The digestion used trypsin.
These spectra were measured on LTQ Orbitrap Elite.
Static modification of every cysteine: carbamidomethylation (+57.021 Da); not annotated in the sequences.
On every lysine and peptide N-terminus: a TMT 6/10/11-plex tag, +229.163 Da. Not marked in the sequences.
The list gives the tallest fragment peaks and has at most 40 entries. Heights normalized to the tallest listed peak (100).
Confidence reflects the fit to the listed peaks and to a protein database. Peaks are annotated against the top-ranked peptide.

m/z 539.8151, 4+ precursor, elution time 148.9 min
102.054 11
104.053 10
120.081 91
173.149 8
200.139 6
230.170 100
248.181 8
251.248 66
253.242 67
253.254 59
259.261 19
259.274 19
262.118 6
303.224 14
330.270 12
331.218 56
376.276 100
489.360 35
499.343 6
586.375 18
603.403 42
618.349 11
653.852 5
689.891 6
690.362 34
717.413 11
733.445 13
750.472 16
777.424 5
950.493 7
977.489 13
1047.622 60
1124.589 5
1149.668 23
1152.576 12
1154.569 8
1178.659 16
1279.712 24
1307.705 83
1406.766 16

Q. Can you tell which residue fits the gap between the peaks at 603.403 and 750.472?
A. For a gap of 147.069, the match is phenylalanine (F), with residue mass 147.068.

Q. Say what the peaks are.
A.
m/z 376.28: y_1 +K
m/z 489.36: y_2 +I
m/z 603.40: y_3 +N
m/z 750.47: y_4 +F
m/z 331.22: b_1 +T
m/z 690.36: b_4 +PFD
m/z 1047.62: b_5 +K
m/z 1178.66: b_6 +M
m/z 1307.71: b_7 +E
m/z 1406.77: b_8 +V
m/z 777.42: b_9^2 +F
m/z 586.38: y_3-17
m/z 733.45: y_4-17
m/z 303.22: a_1
m/z 1279.71: a_7
m/z 262.12: int. FN
m/z 618.35: int. KME
m/z 717.41: int. PFDK
m/z 977.49: int. PFDKME
m/z 102.05: Imm-E
m/z 104.05: Imm-M
m/z 120.08: Imm-F
m/z 230.17: tag ion

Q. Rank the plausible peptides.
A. TPFDKMEVFNIK [very high, 99%]

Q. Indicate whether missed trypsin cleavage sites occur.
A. Yes, 1: after K5.

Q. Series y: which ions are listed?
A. y1, y2, y3 and y4.

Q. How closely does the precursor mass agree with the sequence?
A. theoretical_mz=539.8153; error=-0.3 ppm.

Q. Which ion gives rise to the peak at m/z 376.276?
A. The identity of the m/z 376.276 peak is y_1: the last residue (K), charge 1+.